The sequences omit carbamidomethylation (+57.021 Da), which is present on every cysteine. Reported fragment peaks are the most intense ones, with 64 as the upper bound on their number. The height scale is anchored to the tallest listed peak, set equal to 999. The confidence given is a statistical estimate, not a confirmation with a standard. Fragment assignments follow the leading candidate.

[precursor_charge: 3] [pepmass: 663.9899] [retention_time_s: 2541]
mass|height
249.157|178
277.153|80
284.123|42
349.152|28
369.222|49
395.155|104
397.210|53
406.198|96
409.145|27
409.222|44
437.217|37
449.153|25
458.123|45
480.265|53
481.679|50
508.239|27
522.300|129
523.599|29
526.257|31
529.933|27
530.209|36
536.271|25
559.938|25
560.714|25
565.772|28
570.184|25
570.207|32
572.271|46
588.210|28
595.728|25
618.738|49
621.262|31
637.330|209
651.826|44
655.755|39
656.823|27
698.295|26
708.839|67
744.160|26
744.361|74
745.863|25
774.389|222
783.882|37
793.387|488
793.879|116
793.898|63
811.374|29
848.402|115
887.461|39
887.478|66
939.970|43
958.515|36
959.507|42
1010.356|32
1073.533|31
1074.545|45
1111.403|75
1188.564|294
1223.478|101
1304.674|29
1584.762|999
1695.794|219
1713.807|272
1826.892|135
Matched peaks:
* 409.222 = y3
* 522.300 = y4
* 637.330 = y5
* 774.389 = y6
* 887.478 = y7
* 958.515 = y8
* 1073.533 = y9
* 1188.564 = y10
* 708.839 = y12(2+)
* 744.361 = y13(2+)
* 1584.762 = y14
* 1713.807 = y15
* 1826.892 = y16
* 277.153 = b2
* 406.198 = b3
* 783.882 = y14-18(2+)
* 1695.794 = y15-18
* 848.402 = y15-18(2+)
* 249.157 = a2
* 284.123 = PAD internal
* 397.210 = PADI internal
* 437.217 = DALH internal
Sequence: YLEPADIDDALHDIYAR [0.99]
Mods: none | Molecular formula: C89H132N22O30 | Intensity explained: 61% | Cleavages seen: 13 of 16 | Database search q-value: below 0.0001 | Taxon: Caulobacter vibrioides | Order taken from the database: D6-I7, Y15-R17

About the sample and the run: The sample is from Caulobacter vibrioides NA1000. Experimental condition: strain: NA1000; material: whole cells. Enzyme used for proteolysis: trypsin. Measured on timsTOF Pro.